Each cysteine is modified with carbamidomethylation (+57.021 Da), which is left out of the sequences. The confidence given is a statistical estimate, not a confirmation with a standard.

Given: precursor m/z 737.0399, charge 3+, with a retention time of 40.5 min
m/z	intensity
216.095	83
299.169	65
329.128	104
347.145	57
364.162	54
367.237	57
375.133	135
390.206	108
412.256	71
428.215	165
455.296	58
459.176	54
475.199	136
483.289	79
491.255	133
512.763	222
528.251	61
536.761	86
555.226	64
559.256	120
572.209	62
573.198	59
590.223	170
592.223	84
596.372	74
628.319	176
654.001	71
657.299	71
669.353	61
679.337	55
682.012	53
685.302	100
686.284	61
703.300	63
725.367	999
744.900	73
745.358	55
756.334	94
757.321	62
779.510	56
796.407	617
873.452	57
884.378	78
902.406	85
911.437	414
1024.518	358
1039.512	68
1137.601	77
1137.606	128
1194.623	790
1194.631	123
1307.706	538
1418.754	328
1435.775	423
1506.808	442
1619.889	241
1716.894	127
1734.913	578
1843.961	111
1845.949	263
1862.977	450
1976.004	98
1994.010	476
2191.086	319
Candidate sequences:
1) NTMQDLAQLGLLDAPHTSAGR: 0.99
Formula: C92H153N29O32S
Calculated mass: 2208.0957 Da
Precursor mass error: +1.0 ppm
Explained intensity: 82%
Bond coverage: 16 of 20
Species: Caulobacter vibrioides
Order not fixed by the main ion series: N1-T2, S18-R21
Ions assigned:
390.206,y(4)+
491.255,y(5)+
628.319,y(6)+
725.367,y(7)+
796.407,y(8)+
911.437,y(9)+
1024.518,y(10)+
512.763,y(10)++
1137.601,y(11)+
1194.623,y(12)+
1307.706,y(13)+
1435.775,y(14)+
1506.808,y(15)+
1619.889,y(16)+
1734.913,y(17)+
1862.977,y(18)+
1994.010,y(19)+
216.095,b(2)+
347.145,b(3)+
475.199,b(4)+
590.223,b(5)+
703.300,b(6)+
902.406,b(8)+
1418.754,y(14)-NH3+
744.900,y(15)-H2O++
1716.894,y(17)-H2O+
1845.949,y(18)-NH3+
1976.004,y(19)-H2O+
1039.512,y(20)-NH3++
329.128,b(3)-H2O+
572.209,b(5)-H2O+
573.198,b(5)-NH3+
685.302,b(6)-H2O+
686.284,b(6)-NH3+
756.334,b(7)-H2O+
757.321,b(7)-NH3+
375.133,internal-MQD
412.256,internal-QLGL
428.215,internal-QDLA

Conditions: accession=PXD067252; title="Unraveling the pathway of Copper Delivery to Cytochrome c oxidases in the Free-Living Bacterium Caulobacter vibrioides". The sample analysed here came from Caulobacter vibrioides NA1000. The sample: strain: NA1000; material: whole cells. Enzyme: trypsin. The spectra were recorded on timsTOF Pro.